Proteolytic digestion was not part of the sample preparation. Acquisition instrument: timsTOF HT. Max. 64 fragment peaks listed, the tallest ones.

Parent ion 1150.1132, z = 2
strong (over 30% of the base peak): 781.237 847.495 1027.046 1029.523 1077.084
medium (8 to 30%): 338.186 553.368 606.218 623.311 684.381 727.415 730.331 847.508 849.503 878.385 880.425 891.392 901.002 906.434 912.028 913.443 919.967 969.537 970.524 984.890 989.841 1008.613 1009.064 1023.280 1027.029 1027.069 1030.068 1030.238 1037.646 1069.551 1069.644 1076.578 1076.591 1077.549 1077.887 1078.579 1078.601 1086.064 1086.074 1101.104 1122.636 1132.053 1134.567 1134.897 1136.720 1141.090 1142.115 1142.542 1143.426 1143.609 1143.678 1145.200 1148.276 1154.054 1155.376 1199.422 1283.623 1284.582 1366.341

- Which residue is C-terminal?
  The residue is glutamate (E).

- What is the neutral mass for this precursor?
  2298.212 Da = 2 × (m/z − 1.00728).

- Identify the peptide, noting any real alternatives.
  KLPTISQRIVSAQSLAEDDVE
Reliability: 99%
Other contenders: nothing close

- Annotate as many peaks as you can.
  606.22 -> y5; 1029.52 -> y19(2+); 1086.06 -> y20(2+); 553.37 -> b5; 1037.65 -> b9; 1136.72 -> b10; 847.51 -> b16(2+); 912.03 -> b17(2+); 969.54 -> b18(2+); 1027.05 -> b19(2+); 1076.58 -> b20(2+); 1077.55 -> y20-NH3(2+); 1141.09 -> p-H2O(2+)

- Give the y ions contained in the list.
  y5, y19 and y20.

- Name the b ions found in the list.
  b5, b9, b10, b16, b17, b18, b19 and b20.